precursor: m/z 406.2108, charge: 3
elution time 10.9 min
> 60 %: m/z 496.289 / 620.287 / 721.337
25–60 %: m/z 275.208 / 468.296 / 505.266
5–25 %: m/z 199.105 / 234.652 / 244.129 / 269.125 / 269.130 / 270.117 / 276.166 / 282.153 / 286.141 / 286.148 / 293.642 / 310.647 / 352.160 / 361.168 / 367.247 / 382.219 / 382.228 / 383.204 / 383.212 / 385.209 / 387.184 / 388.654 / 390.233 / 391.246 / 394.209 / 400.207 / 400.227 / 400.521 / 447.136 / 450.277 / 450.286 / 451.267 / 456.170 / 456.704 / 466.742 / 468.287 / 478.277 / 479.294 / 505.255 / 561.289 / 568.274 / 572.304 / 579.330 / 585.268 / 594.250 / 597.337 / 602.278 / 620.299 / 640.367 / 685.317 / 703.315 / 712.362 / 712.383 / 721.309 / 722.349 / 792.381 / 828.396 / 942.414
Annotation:
496.289 b4
620.287 y5
721.337 y6
505.266 y4
468.296 a4
275.208 y2
390.233 y3
602.278 y5-H2O
383.204 b3
286.148 b2
942.414 b8
269.125 b2-NH3
478.277 b4-H2O
597.337 b5
361.168 y6(2+)
400.207 precursor-H2O(3+)
310.647 y5(2+)
367.247 int(RPI)
579.330 b5-H2O
244.129 y4-H2O(2+)
352.160 y6-H2O(2+)
712.362 b6
703.315 y6-H2O
447.136 int(TDDD)
Likeliest peptide: ERPITDDDKK (prob. 0.99)
PTMs: none | Calculated monoisotopic mass: 1215.6095 Da | Explained intensity: 65% | Bonds covered: 7 of 9 | Organism: Candidatus Lokiarchaeum

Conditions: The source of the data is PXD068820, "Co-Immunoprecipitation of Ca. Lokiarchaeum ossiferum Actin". Organism: Candidatus Lokiarchaeum ossiferum. The sample: material: formaldehyde-crosslinked cell lysate; treatment: anti-Lokiactin antibody pull-down; extract: immunoprecipitation, on-bead digest. Protein cleavage by trypsin. The data come from timsTOF HT.